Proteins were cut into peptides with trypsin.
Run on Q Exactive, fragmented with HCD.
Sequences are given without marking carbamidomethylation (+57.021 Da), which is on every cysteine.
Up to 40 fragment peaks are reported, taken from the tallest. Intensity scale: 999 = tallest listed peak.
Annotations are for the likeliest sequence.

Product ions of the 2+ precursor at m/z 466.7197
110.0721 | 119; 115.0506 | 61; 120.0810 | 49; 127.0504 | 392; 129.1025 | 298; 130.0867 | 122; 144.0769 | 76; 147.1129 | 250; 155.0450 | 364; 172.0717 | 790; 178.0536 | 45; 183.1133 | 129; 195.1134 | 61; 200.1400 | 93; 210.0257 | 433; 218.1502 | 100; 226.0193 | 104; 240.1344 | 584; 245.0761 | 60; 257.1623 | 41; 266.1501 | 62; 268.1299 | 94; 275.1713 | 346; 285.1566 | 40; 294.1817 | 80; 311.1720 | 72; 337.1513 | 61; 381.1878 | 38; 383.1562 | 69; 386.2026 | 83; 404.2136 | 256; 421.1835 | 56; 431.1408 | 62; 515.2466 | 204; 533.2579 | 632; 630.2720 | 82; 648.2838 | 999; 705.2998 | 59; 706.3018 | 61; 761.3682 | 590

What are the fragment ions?
y_1 147.1129
y_2 218.1502
y_3 275.1713
y_4 404.2136
y_5 533.2579
y_6 648.2838
y_7 761.3682
y_7++ 381.1878
b_2 172.0717
b_3 285.1566
y_1-H2O 129.1025
y_1-NH3 130.0867
y_2-H2O 200.1400
y_4-H2O 386.2026
y_5-H2O 515.2466
y_6-H2O 630.2720
b_2-NH3 155.0450
b_3-NH3 268.1299
b_4-NH3 383.1562
a_2 144.0769
a_3 257.1623
DE internal 245.0761
DEEG internal 431.1408

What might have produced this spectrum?
GNLDEEGAK
Assignment confidence: 0.99
Not ruled out: none in contention

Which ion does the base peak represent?
The peak at m/z 648.2838 is assigned to y_6, which represents the last 6 residues (DEEGAK), charge 1+.